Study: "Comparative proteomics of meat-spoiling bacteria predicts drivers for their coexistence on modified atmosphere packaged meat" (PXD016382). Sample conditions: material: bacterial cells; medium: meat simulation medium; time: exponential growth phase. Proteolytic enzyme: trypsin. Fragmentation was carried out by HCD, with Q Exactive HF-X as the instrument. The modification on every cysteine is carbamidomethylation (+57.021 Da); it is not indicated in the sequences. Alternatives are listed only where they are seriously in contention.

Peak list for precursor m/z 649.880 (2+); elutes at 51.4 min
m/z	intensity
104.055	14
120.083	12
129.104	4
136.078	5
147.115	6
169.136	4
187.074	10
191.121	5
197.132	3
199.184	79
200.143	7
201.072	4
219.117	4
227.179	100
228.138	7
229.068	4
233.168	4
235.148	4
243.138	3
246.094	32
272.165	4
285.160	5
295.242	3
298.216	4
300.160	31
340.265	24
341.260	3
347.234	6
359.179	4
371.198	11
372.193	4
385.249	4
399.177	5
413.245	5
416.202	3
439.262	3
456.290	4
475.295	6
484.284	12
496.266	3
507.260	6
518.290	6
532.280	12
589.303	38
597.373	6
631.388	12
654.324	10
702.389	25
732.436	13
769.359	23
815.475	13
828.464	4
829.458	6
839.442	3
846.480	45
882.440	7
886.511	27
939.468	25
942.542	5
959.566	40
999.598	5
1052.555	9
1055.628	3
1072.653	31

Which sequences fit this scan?
1. GELIAIIGPSGSGK - firm, 99%

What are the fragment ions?
y1-H2O at 129.10, y1 at 147.12, b2 at 187.07, a3 at 272.17, internal-LIA at 298.22, b3 at 300.16, a4 at 385.25, b4 at 413.25, a5 at 456.29, b5 at 484.28, y6 at 532.28, y7 at 589.30, b6 at 597.37, y8 at 702.39, y9 at 815.48, y10 at 886.51, y11 at 999.60
Further peaks fit a co-eluting peptide: ILIINTGVQSIK, charge 2, m/z 649.91; its peaks: b2 at 227.18, b3 at 340.27, y3 at 347.23, y4 at 475.30, y6 at 631.39, y7 at 732.44, y8 at 846.48, y9 at 959.57, y10 at 1072.65